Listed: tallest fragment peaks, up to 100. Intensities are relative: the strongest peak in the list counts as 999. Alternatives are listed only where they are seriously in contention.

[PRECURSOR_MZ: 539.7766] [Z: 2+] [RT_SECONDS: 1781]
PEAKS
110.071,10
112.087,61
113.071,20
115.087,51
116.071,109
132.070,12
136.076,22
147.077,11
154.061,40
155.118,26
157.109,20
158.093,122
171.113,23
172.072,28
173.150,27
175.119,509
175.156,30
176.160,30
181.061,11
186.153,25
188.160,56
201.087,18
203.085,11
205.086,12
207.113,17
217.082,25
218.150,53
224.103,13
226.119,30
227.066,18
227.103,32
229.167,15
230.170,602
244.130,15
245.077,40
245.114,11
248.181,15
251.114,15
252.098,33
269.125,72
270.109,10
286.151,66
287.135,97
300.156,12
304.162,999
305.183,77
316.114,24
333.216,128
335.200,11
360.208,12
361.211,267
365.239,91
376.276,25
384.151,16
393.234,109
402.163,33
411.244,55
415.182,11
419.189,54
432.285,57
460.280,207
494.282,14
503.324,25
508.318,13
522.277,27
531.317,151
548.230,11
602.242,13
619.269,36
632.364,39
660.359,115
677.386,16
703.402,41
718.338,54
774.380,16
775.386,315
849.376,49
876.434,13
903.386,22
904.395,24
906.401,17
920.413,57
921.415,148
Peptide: (+229.16)-MVAEDER
Chance of being right: 99%
Other contenders: none close
Elemental formula: C41[13C]4H76N11[15N]O16S | Calculated monoisotopic mass: 1077.5327 Da | Explained intensity: 71% | Organism: Homo sapiens | Precursor neutral mass: 1077.539 Da
Labelled peaks: imm. R-NH3 = 112.087, y1-H2O = 157.109, y1-NH3 = 158.093, int(VA) = 171.113, y1 = 175.119, int(AE) = 201.087, int(ED-CO) = 217.082, int(ED-H2O) = 227.066, intact tag = 230.170, int(ED) = 245.077, y2-H2O = 286.151, y2-NH3 = 287.135, int(VAE) = 300.156, y2 = 304.162, int(AED) = 316.114, a1 = 333.216, b1 = 361.211, y3-NH3 = 402.163, int(VAED) = 415.182, y3 = 419.189, a2 = 432.285, b2 = 460.280, a3 = 503.324, b3 = 531.317, y4 = 548.230, y5-NH3 = 602.242, y5 = 619.269, a4 = 632.364, b4 = 660.359, y6 = 718.338, b5 = 775.386

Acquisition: The sample derives from Homo sapiens. Sample conditions: strain: HUDEP2; material: cells; mixed conditions: wild type and HBB knockout. Proteins were proteolysed with trypsin. Fragmentation was carried out by HCD, with LTQ Orbitrap as the instrument.